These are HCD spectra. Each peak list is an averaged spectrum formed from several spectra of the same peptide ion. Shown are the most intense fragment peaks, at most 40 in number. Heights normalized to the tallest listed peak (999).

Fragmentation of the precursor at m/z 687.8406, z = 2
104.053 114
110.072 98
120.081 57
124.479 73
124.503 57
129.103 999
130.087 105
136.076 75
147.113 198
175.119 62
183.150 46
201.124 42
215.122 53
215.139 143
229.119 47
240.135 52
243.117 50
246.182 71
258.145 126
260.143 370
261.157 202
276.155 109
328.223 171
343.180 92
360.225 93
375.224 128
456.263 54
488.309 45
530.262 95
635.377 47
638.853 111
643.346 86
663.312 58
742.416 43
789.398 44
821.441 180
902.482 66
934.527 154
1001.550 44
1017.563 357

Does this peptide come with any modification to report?
Yes. Reportable: phosphorylation on T3.

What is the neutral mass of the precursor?
The value is 1373.667 Da, the product of (m/z − 1.00728) and 2.

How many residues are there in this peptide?
11 residues in total.

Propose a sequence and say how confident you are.
MKT[+79.9663]LGEFIVEK (0.99)

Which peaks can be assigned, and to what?
104.053 [M immonium], 120.081 [F immonium], 129.103 [y1-H2O+], 130.087 [y1-NH3+], 147.113 [y1+], 201.124 [internal-VE-CO], 229.119 [internal-VE], 243.117 [b2-NH3+], 258.145 [y2-H2O+], 260.143 [b2+], 261.157 [internal-FI], 276.155 [y2+], 343.180 [b3-H3PO4+], 360.225 [internal-FIV], 375.224 [y3+], 456.263 [b4-H3PO4+], 488.309 [y4+], 635.377 [y5+], 638.853 [precursor-H3PO4++], 789.398 [b7-H3PO4+], 821.441 [y7+], 902.482 [b8-H3PO4+], 934.527 [y8+], 1001.550 [b9-H3PO4+], 1017.563 [y9-H3PO4+]

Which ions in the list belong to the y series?
y1, y2, y3, y4, y5, y7 and y8.

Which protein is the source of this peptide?
Fructose-1,6-bisphosphatase class 1 (fbp, P0A993), residues 1 to 11.

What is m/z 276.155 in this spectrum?
The ion y2+ gives the peak at m/z 276.155; it corresponds to the last 2 residues (EK), charge 1+.